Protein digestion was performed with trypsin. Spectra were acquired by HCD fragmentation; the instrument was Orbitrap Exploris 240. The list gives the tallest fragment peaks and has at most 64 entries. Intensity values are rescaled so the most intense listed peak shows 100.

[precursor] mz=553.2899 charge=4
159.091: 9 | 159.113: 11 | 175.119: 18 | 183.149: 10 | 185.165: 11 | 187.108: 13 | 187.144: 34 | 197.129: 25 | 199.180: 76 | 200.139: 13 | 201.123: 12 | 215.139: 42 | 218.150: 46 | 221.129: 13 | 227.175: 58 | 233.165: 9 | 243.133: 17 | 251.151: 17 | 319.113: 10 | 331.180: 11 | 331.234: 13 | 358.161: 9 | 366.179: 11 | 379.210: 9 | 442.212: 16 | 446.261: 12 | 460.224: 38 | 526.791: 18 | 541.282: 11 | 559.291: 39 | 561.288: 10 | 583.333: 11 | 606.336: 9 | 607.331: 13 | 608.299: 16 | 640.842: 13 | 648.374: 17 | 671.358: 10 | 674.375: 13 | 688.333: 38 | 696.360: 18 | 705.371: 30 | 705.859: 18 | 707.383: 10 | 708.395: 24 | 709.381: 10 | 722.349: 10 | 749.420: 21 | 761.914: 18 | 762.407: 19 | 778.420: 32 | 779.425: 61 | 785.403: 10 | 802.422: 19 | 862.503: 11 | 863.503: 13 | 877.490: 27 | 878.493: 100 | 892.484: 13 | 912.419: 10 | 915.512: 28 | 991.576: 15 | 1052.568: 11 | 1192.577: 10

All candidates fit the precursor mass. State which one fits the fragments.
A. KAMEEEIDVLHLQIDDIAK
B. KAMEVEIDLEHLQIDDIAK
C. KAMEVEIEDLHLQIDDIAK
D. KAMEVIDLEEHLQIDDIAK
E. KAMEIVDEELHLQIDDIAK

C = KAMEVEIEDLHLQIDDIAK.

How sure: almost certain, 99%
Peaks accounted for: 218.150 -> y2+; 559.291 -> b5+; 688.333 -> b6+; 460.224 -> b4+; 705.371 -> y12++; 915.512 -> y8+; 802.422 -> y7+; 526.791 -> y9++; 761.914 -> y13++; 442.212 -> b4-H2O+; 331.234 -> y3+; 674.375 -> y6+; 200.139 -> b2+; 640.842 -> y11++; 201.123 -> y2-NH3+; 446.261 -> y4+; 541.282 -> b5-H2O+; 331.180 -> b3+; 1052.568 -> y9+; 366.179 -> int(DLH); 583.333 -> y10++; 561.288 -> y5+; 785.403 -> y7-NH3+; 379.210 -> int(HLQ); 358.161 -> int(EVE)